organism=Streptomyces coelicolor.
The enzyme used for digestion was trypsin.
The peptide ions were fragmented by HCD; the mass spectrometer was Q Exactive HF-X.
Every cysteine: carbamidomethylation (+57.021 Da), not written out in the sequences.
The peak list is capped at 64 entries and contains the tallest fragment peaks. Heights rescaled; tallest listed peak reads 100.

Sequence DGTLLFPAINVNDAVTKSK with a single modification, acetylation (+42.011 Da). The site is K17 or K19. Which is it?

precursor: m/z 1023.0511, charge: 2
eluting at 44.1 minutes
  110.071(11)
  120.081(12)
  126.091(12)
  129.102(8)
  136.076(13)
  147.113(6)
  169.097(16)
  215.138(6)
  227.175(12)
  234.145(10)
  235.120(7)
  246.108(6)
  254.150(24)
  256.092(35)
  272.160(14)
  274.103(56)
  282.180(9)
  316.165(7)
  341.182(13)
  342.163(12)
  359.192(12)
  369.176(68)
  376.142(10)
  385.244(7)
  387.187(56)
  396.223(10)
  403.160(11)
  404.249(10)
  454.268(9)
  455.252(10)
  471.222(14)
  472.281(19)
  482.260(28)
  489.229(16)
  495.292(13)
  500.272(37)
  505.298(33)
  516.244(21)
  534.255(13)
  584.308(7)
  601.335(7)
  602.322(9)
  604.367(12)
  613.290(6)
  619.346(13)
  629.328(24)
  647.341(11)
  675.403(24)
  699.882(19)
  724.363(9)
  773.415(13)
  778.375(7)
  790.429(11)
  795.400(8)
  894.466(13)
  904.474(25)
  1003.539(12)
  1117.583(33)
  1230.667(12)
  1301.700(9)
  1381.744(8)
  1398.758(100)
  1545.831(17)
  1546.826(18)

The modification resides on K17; written in full, DGTLLFPAINVNDAVTK[+42.0106]SK. Ion evidence (y1 at 147.113 and y2 at 234.145) fits K17, not K19.

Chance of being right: 99%
Fragment assignments: F immonium (120.08), K(ac)-NH3 immonium (126.09), y1-H2O (129.10), y1 (147.11), internal PA (169.10), internal TL (215.14), internal LL (227.18), y2 (234.15), a3 (246.11), internal TK[+42.0106]-H2O (254.15), b3-H2O (256.09), internal TK[+42.0106] (272.16), b3 (274.10), internal PAI (282.18), internal FPA (316.17), a4 (359.19), b4-H2O (369.18), internal GTLL (385.24), b4 (387.19), internal PAIN (396.22), y3 (404.25), b5-H2O (482.26), internal PAINV (495.29), b5 (500.27), y4 (505.30), y5 (604.37), a6 (619.35), b6-H2O (629.33), b6 (647.34), y6 (675.40), y13++ (699.88), y14++ (773.42), y7 (790.43), y8 (904.47), y9 (1003.54), y10 (1117.58), y11 (1230.67), y12 (1301.70), y13 (1398.76), y14 (1545.83), y14 isotope (1546.83)